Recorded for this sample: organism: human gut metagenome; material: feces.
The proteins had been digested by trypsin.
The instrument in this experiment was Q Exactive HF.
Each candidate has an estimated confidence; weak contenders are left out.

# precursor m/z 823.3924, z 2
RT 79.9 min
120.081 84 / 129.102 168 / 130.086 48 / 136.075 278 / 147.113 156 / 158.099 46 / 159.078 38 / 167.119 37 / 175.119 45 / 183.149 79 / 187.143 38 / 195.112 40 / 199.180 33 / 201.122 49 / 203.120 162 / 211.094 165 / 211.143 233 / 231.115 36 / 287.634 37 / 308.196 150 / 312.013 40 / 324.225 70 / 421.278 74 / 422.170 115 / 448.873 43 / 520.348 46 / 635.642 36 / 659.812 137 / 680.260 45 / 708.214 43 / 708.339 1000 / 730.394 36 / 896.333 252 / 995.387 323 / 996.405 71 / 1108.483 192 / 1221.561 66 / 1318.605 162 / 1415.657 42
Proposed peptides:
1. MVPPLIVSEEEC[Carbamidomethyl]DK | 99%
Modifications: carbamidomethylation on C12 | Formula: C70H116N16O25S2 | Calculated mass: 1644.7739 Da | Mass error: -2.2 ppm | Matched intensity: 77% | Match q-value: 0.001 | Observed mass: 1644.770 Da | Order not shown by the fragments: M1-V2, S8-E9, C12-D13
Annotated peaks:
120.081 84 (unassigned) / 129.102 168 (y1-H2O) / 130.086 48 (y1-NH3) / 136.075 278 (unassigned) / 147.113 156 (y1) / 158.099 46 (unassigned) / 159.078 38 (unassigned) / 167.119 37 (int(PP-CO)) / 175.119 45 (unassigned) / 183.149 79 (int(PL-CO)) / 187.143 38 (unassigned) / 195.112 40 (int(PP)) / 199.180 33 (unassigned) / 201.122 49 (unassigned) / 203.120 162 (a2) / 211.094 165 (unassigned) / 211.143 233 (int(PL)) / 231.115 36 (b2) / 287.634 37 (unassigned) / 308.196 150 (int(PPL)) / 312.013 40 (unassigned) / 324.225 70 (int(PLI)) / 421.278 74 (int(PPLI)) / 422.170 115 (y3) / 448.873 43 (unassigned) / 520.348 46 (int(PPLIV)) / 635.642 36 (unassigned) / 659.812 137 (y11²⁺) / 680.260 45 (y5) / 708.214 43 (unassigned) / 708.339 1000 (y12²⁺) / 730.394 36 (unassigned) / 896.333 252 (y7) / 995.387 323 (y8) / 996.405 71 (unassigned) / 1108.483 192 (y9) / 1221.561 66 (y10) / 1318.605 162 (y11) / 1415.657 42 (y12)